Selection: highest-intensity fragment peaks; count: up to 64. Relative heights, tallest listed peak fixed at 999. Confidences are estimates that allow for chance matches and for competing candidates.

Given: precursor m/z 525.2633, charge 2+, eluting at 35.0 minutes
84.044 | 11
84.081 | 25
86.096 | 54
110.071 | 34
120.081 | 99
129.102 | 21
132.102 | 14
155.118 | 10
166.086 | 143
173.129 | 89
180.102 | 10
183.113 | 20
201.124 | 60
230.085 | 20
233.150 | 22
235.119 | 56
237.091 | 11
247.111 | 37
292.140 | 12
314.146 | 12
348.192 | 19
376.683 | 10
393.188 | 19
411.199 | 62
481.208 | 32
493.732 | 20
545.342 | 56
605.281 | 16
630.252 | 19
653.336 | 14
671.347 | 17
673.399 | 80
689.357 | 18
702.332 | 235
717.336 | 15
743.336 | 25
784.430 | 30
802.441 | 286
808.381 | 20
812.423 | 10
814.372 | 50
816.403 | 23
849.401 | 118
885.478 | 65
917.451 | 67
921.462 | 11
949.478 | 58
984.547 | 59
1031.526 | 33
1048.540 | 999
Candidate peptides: {"SLFPGHPHSA": "99%"}
Modifications: none
Formula: C48H68N14O13
Calculated monoisotopic mass: 1048.5090 Da
Mass error: +2.9 ppm
Intensity explained: 26%
Cleavages seen: 5 of 9
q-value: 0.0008
Protein: Prolow-density lipoprotein receptor-related protein 1 (LRP1, Q07954)
Precursor neutral mass: 1048.512 Da
Order taken from the database: S1-L2, G5-H6, H8-A10
Annotation: y3 at 314.15, y4 at 411.20, y6 at 605.28, y7 at 702.33, y8 at 849.40, b2 at 201.12, b3 at 348.19, y4-H2O at 393.19, b2-H2O at 183.11, a2 at 173.13, int. PGH at 292.14, imm L/I at 86.10, imm H at 110.07, imm F at 120.08
Likely interfering peptide: VM[Oxidation]EQGRVTI/2 at m/z 524.78, with y1 at 132.10, y2 at 233.15, b2 at 247.11, y5 at 545.34, y6 at 673.40, b6 at 717.34, y7 at 802.44, b7 at 816.40, b8 at 917.45, y8 at 949.48

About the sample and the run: Taxon: Homo sapiens. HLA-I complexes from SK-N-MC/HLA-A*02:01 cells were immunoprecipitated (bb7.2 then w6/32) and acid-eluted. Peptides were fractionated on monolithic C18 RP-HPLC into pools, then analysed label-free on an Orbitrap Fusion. Sample conditions: run type: fraction series; strain: SK-N-MC expressing HLA-A*02:01; material: cells; health: Ewing sarcoma; treatment: untreated; extract: HLA class I peptides (bb7.2 immunoprecipitation); fraction: 6. Sample preparation did not include digestion with a protease. These spectra were measured on Orbitrap Fusion.